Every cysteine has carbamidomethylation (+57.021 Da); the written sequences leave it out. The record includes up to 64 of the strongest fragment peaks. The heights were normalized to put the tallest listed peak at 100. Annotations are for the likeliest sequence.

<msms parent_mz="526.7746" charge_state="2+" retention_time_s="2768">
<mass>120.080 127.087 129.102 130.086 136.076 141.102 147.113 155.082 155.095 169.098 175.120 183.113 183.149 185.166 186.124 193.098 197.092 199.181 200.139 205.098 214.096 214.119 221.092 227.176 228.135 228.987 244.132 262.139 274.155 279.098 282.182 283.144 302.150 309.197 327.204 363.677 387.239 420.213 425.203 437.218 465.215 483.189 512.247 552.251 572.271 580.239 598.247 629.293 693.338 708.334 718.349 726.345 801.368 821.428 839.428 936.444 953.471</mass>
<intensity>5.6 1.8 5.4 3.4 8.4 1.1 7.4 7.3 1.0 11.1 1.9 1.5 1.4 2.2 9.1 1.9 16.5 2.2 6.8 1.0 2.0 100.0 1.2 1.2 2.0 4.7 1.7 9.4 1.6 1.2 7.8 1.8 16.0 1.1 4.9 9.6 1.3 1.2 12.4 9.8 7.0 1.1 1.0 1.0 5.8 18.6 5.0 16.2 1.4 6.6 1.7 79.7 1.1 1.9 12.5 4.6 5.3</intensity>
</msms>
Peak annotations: y1 +K (147.11) | y2 +D (262.14) | y3 +Y (425.20) | y4 +F (572.27) | y5 +G (629.29) | y6 +P (726.35) | y6^2 (363.68) | y7 +L (839.43) | y8 +N (953.47) | b2 +VN (214.12) | b3 +L (327.20) | y1-H2O (129.10) | y1-NH3 (130.09) | y2-H2O (244.13) | y6-H2O (708.33) | y8-NH3 (936.44) | b2-NH3 (197.09) | a2 (186.12) | internal PG-CO (127.09) | internal PG (155.08) | internal NL-CO (200.14) | internal GF (205.10) | internal NL (228.14) | internal YD (279.10) | internal PGF (302.15) | internal PGFY (465.22) | internal GFYD (483.19) | internal PGFYD (580.24) | imm(F) (120.08) | imm(Y) (136.08)
Sequence: VNLPGFYDK - firm
Chemical formula: C50H73N11O14
Calculated monoisotopic mass: 1051.5338 Da
Precursor mass error: +0.8 ppm
Explained intensity: 84%
Backbone bonds with an ion: 8 of 8
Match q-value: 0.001

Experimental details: Sample details: organism: Metallosphaera javensis and Candidatus Micrarchaeota ARM-1; material: whole cells; treatment: co-culture with symbiont ARM-1. Digested with trypsin. Instrument used: Orbitrap Exploris 480. Fragmentation used: HCD.